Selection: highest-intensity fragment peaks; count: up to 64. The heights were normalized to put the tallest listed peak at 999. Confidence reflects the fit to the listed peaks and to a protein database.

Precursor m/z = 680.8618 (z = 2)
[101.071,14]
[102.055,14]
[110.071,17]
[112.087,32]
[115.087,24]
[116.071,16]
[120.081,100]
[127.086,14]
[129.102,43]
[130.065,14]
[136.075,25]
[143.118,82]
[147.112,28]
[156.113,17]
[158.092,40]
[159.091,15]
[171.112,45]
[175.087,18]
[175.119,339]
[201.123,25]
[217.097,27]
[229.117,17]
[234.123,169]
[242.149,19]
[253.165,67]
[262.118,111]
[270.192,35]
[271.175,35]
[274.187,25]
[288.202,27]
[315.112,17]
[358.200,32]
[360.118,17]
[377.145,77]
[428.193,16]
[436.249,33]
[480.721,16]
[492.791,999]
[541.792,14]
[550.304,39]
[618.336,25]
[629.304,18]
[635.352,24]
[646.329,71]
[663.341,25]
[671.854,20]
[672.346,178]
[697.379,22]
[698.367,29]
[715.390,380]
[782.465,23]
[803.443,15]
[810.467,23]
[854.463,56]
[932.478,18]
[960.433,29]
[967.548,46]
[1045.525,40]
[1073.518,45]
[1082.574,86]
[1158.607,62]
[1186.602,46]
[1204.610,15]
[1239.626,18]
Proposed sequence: NFDLRPGC[Carbamidomethyl]IIR - firm, 99%
Modified residues: carbamidomethylation on C8; Chemical formula: C59H97N19O16S; Calculated mass: 1359.7081 Da; Intensity explained: 82%; Cleavages seen: 8 of 10; Protein: S-adenosylmethionine synthase (PHATRDRAFT_bd913, B7S466); Position in protein: 341-351; Protein's organism: Phaeodactylum tricornutum; Stretches of unproven order: N1-F2, G7-C8
Annotation: {"y8²⁺": 492.791, "y6": 715.390, "y1": 175.119, "precursor-NH3²⁺": 672.346, "a2": 234.123, "b2": 262.118, "Imm-F": 120.081, "y9-NH3": 1082.574, "b3": 377.145, "b5": 646.329, "a10": 1158.607, "y7-NH3": 854.463, "b10": 1186.602, "y8-NH3": 967.548, "b9": 1073.518, "a9": 1045.525, "y1-NH3": 158.092, "y9²⁺": 550.304, "y2-H2O": 270.192, "y2-NH3": 271.175, "y7²⁺": 436.249, "Imm-R-NH3": 112.087, "y6²⁺": 358.200, "b8": 960.433, "y6-NH3": 698.367, "y2": 288.202, "int(DL-CO)": 201.123, "y5": 618.336, "precursor-H2O²⁺": 671.854, "b5-NH3": 629.304, "int(DL)": 229.117, "b3-NH3": 360.118, "int(PGC[Carbamidomethyl])": 315.112, "b8²⁺": 480.721, "int(PGC[Carbamidomethyl]I)": 428.193, "y9-NH3²⁺": 541.792}

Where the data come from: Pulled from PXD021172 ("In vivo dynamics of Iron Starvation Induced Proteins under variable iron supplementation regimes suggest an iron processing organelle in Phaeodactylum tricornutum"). Species of origin: Phaeodactylum tricornutum. Recorded for this sample: material: cells. Peptides were generated by digestion with trypsin. The mass spectrometer used for acquisition was Q Exactive Plus.